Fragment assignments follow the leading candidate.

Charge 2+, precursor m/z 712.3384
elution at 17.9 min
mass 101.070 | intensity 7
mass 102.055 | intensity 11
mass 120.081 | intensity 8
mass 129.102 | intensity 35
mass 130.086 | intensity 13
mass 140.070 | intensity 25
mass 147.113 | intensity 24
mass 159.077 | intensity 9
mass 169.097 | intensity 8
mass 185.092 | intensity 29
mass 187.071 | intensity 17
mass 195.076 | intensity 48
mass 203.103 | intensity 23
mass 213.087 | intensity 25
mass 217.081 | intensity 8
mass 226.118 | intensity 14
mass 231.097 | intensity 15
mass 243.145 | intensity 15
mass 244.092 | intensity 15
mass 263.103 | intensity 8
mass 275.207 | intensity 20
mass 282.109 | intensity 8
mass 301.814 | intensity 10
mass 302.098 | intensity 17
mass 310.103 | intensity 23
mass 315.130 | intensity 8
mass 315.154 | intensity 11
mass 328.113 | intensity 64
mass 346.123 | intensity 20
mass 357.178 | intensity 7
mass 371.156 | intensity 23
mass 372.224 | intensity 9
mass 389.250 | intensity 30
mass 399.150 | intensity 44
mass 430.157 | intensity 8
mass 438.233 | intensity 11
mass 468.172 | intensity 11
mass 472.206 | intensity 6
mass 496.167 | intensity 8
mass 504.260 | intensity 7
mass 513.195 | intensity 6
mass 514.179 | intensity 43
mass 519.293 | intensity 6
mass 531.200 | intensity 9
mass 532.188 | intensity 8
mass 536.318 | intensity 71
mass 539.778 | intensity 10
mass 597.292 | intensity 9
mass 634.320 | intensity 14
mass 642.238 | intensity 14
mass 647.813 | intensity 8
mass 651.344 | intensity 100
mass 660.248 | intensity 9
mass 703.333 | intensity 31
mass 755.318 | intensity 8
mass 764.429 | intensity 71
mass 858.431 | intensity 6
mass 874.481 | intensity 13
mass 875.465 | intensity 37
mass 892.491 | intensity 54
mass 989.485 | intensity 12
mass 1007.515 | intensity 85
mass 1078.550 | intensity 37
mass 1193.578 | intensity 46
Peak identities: 147.113: y1; 275.207: y2; 389.250: y3; 536.318: y4; 651.344: y5; 764.429: y6; 892.491: y7; 1007.515: y8; 504.260: y8^2+; 1078.550: y9; 539.778: y9^2+; 1193.578: y10; 597.292: y10^2+; 647.813: y11^2+; 231.097: b2; 346.123: b3; 532.188: b5; 660.248: b6; 129.102: y1-H2O; 130.086: y1-NH3; 372.224: y3-NH3; 519.293: y4-NH3; 634.320: y5-NH3; 874.481: y7-H2O; 875.465: y7-NH3; 438.233: y7-NH3^2+; 213.087: b2-H2O; 328.113: b3-H2O; 399.150: b4-H2O; 514.179: b5-H2O; 642.238: b6-H2O; 755.318: b7-H2O; 102.055: a1; 203.103: a2; 703.333: precursor-H2O^2+; 159.077: int. DA-CO; 187.071: int. DA; 217.081: int. TD; 243.145: int. NK; 244.092: int. DQ; 263.103: int. DF; 302.098: int. DAD; 315.130: int. ADQ; 357.178: int. DQI; 430.157: int. DADQ; 472.206: int. DQID; 101.070: imm(Q); 120.081: imm(F)
Suggested sequence: ETDADQIDFNKK (prob. 99%)
Monoisotopic mass: 1422.6627 Da; Error: -0.3 ppm; Bonds covered: 11 of 11; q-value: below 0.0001; Source protein: Protein phosphatase PP2A regulatory subunit B (SMACR_04241, A0A8S8ZUE0)

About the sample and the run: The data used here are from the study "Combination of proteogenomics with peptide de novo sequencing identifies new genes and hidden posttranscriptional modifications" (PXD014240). The biological source of the sample is Sordaria macrospora. Proteins were cut into peptides with trypsin.